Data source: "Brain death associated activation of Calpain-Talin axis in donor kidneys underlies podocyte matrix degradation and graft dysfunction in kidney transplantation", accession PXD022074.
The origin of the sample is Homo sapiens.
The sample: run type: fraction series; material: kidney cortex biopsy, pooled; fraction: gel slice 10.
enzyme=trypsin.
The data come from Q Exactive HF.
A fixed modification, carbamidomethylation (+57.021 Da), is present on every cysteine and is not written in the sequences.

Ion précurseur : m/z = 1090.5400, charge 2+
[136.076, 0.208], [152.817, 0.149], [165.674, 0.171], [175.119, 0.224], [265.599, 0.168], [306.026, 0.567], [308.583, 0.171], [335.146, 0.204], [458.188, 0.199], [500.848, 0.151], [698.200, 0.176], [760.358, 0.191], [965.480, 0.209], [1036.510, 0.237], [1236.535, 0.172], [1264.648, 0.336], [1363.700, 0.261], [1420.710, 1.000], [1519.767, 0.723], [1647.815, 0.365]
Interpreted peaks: y12 at 1420.71; y13 at 1519.77; y15 at 1647.82; y10 at 1264.65; y11 at 1363.70; y8 at 1036.51; y1 at 175.12; y7 at 965.48; imm Y at 136.08; y2 at 335.15; b9 at 760.36
Call: ASGGPYGAVGVDLAFEQLLCR
Certainty: fairly confident, 90%
Lower-ranked matches: -
Matched intensity: 67%; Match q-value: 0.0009; Protein match: Heat shock 70 kDa protein 12B (HSPA12B, Q96MM6); Location: 346-366; Taxon: Homo sapiens; Neutral mass: 2179.065 Da; Residues whose order the peaks leave open: A1-Y6, G7-A8, D12-L13, F15-L19